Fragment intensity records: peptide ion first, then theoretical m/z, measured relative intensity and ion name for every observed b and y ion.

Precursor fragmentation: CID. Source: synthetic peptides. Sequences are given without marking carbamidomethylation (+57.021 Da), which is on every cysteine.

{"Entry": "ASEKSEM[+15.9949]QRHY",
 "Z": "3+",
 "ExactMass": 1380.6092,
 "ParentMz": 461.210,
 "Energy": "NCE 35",
 "Mz": [159.08, 160.07, 182.08, 238.12, 252.13, 288.12, 302.15, 316.65, 319.14, 375.67, 390.17, 416.21, 440.19, 454.19, 475.24, 483.71, 503.25, 532.25, 547.76, 600.77, 603.30, 612.28, 632.29, 655.79, 750.34, 779.32, 879.38, 907.38, 966.41, 1063.48],
 "intensity": [29, 3, 84, 1, 3, 4, 11, 4, 20, 70, 29, 47, 999, 1, 23, 136, 5, 20, 142, 262, 147, 357, 42, 297, 5, 3, 3, 1, 7, 1],
 "ann": ["b(2)", "y(2)(2+)", "y(1)", "y(3)(2+)", "b(5)(2+)", "b(3)", "y(4)(2+)", "b(6)(2+)", "y(2)", "y(5)(2+)", "b(7)(2+)", "b(4)", "y(6)(2+)", "b(8)(2+)", "y(3)", "y(7)(2+)", "b(5)", "b(9)(2+)", "y(8)(2+)", "b(10)(2+)", "y(4)", "y(9)(2+)", "b(6)", "y(10)(2+)", "y(5)", "b(7)", "y(6)", "b(8)", "y(7)", "b(9)"]}

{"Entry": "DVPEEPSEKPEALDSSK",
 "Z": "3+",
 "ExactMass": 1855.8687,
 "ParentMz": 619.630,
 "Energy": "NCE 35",
 "Mz": [215.10, 234.14, 275.15, 312.16, 321.18, 375.19, 423.71, 436.20, 441.20, 506.24, 552.28, 570.24, 595.80, 620.33, 644.33, 654.80, 667.29, 708.85, 711.34, 749.37, 754.33, 768.86, 773.37, 812.37, 821.89, 846.42, 871.43, 883.37, 974.52, 1011.46, 1108.52, 1287.64],
 "intensity": [40, 1, 1, 2, 2, 1, 14, 2, 3, 2, 5, 14, 2, 1, 70, 1, 1, 34, 1, 3, 1, 5, 30, 1, 999, 7, 1, 9, 1, 3, 1, 1],
 "ann": ["b(2)", "y(2)", "y(5)(2+)", "b(3)", "y(3)", "y(7)(2+)", "y(8)(2+)", "y(4)", "b(4)", "b(9)(2+)", "y(10)(2+)", "b(5)", "y(11)(2+)", "y(6)", "y(12)(2+)", "b(12)(2+)", "b(6)", "y(13)(2+)", "b(13)(2+)", "y(7)", "b(7)", "b(14)(2+)", "y(14)(2+)", "b(15)(2+)", "y(15)(2+)", "y(8)", "y(16)(2+)", "b(8)", "y(9)", "b(9)", "b(10)", "y(12)"]}

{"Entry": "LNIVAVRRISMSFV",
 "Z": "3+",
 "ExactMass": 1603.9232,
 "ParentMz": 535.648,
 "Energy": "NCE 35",
 "Mz": [228.13, 265.15, 341.22, 352.19, 420.23, 440.29, 461.80, 483.23, 498.28, 518.34, 561.86, 570.26, 583.33, 610.39, 627.38, 632.86, 670.90, 683.34, 689.41, 744.43, 746.43, 839.44, 922.59],
 "intensity": [68, 18, 37, 12, 38, 26, 21, 57, 36, 178, 12, 10, 65, 15, 45, 237, 89, 6, 381, 999, 125, 33, 1],
 "ann": ["b(2)", "y(2)", "b(3)", "y(3)", "y(7)(2+)", "b(4)", "b(8)(2+)", "y(4)", "y(8)(2+)", "b(9)(2+)", "b(10)(2+)", "y(5)", "y(10)(2+)", "b(6)", "b(11)(2+)", "y(11)(2+)", "b(12)(2+)", "y(6)", "y(12)(2+)", "b(13)(2+)", "y(13)(2+)", "y(7)", "b(8)"]}

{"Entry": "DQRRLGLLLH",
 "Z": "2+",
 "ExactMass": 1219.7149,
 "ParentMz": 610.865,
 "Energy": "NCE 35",
 "Mz": [244.09, 269.16, 276.68, 333.22, 335.19, 382.24, 400.19, 411.27, 420.25, 476.79, 489.32, 495.33, 533.33, 552.35, 553.35, 556.30, 665.43, 669.38, 726.40, 821.54, 839.48, 952.57, 977.64, 1065.65, 1105.70],
 "intensity": [4, 22, 2, 2, 2, 13, 10, 15, 12, 85, 24, 12, 76, 26, 999, 24, 28, 12, 14, 38, 25, 11, 3, 23, 1],
 "ann": ["b(2)", "y(2)", "y(5)(2+)", "y(6)(2+)", "b(5)(2+)", "y(3)", "b(3)", "y(7)(2+)", "b(7)(2+)", "b(8)(2+)", "y(8)(2+)", "y(4)", "b(9)(2+)", "y(5)", "y(9)(2+)", "b(4)", "y(6)", "b(5)", "b(6)", "y(7)", "b(7)", "b(8)", "y(8)", "b(9)", "y(9)"]}

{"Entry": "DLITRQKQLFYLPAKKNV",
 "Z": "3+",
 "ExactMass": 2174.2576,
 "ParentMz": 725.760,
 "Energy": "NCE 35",
 "Mz": [229.12, 232.13, 280.18, 300.18, 328.71, 342.20, 360.22, 364.21, 385.25, 428.26, 443.25, 466.78, 488.32, 492.29, 540.32, 548.83, 559.36, 596.86, 599.35, 622.36, 656.41, 660.89, 703.89, 727.41, 760.44, 769.49, 844.48, 855.50, 867.01, 908.53, 917.54, 932.56, 972.58, 974.08, 983.56, 1030.62, 1079.62, 1096.65, 1192.71, 1243.72, 1320.77, 1406.78, 1519.86, 1576.92],
 "intensity": [59, 74, 13, 1, 33, 52, 184, 3, 23, 9, 27, 12, 75, 117, 55, 110, 66, 57, 159, 153, 999, 49, 170, 11, 386, 251, 74, 186, 39, 274, 130, 303, 390, 123, 61, 17, 156, 54, 59, 20, 5, 10, 59, 1],
 "ann": ["b(2)", "y(2)", "y(5)(2+)", "b(5)(2+)", "y(6)(2+)", "b(3)", "y(3)", "b(6)(2+)", "y(7)(2+)", "b(7)(2+)", "b(4)", "y(8)(2+)", "y(4)", "b(8)(2+)", "y(9)(2+)", "b(9)(2+)", "y(5)", "y(10)(2+)", "b(5)", "b(10)(2+)", "y(6)", "y(11)(2+)", "b(11)(2+)", "b(6)", "b(12)(2+)", "y(7)", "b(14)(2+)", "b(7)", "y(14)(2+)", "b(15)(2+)", "y(15)(2+)", "y(8)", "b(16)(2+)", "y(16)(2+)", "b(8)", "y(17)(2+)", "y(9)", "b(9)", "y(10)", "b(10)", "y(11)", "b(11)", "b(12)", "y(13)"]}

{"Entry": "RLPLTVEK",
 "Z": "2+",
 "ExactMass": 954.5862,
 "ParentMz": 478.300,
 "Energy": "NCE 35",
 "Mz": [147.11, 270.19, 276.16, 295.18, 340.73, 367.25, 375.22, 400.25, 480.33, 581.38, 589.36, 680.45, 686.41, 799.49, 809.49],
 "intensity": [126, 67, 200, 3, 19, 7, 95, 5, 3, 317, 4, 820, 115, 62, 999],
 "ann": ["y(1)", "b(2)", "y(2)", "y(5)(2+)", "b(6)(2+)", "b(3)", "y(3)", "y(7)(2+)", "b(4)", "b(5)", "y(5)", "b(6)", "y(6)", "y(7)", "b(7)"]}